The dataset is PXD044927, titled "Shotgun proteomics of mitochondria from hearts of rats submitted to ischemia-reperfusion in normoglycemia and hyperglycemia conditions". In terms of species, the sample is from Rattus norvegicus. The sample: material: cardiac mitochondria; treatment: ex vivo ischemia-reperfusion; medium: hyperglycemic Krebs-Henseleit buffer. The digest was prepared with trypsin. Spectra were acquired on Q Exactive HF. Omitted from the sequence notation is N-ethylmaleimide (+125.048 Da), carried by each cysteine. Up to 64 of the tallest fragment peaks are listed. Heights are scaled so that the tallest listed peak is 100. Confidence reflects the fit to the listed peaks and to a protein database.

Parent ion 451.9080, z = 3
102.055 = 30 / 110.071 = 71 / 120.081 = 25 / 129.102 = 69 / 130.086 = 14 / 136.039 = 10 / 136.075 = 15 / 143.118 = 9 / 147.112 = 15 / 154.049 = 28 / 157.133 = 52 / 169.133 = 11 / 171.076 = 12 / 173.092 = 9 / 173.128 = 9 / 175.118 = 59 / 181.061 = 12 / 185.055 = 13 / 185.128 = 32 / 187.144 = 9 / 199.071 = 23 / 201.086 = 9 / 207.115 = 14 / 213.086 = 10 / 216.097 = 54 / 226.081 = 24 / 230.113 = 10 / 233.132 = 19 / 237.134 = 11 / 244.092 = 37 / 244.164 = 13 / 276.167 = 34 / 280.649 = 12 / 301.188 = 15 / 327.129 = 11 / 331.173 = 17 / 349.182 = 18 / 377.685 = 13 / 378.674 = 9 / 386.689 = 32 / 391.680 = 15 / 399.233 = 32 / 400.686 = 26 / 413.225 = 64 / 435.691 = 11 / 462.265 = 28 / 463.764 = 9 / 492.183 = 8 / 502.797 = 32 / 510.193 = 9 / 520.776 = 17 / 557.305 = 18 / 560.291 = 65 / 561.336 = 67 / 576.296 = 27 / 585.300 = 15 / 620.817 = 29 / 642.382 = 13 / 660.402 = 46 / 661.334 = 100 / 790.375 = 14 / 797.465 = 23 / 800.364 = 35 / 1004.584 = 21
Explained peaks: y1 +R = 175.118 | y3 +SS = 349.182 | y4 +I = 462.265 | y5 +V = 561.336 | y6 +V = 660.402 | y7 +H = 797.465 | y7^2 = 399.233 | y10^2 +DGA = 520.776 | y11^2 +E = 585.300 | y12^2 +A = 620.817 | b2 +LA = 185.128 | y3-18 = 331.173 | y11-18^2 = 576.296 | a2 = 157.133 | internal DGA = 244.092 | E immonium = 102.055 | H immonium = 110.071
Sequence: LAEDGAHVVISSR
ID confidence: 99%
Also possible: n/a
Chemical formula: C57H96N18O20; Share of listed intensity explained: 37%; Bonds covered: 9 of 12; Precursor neutral mass: 1352.702 Da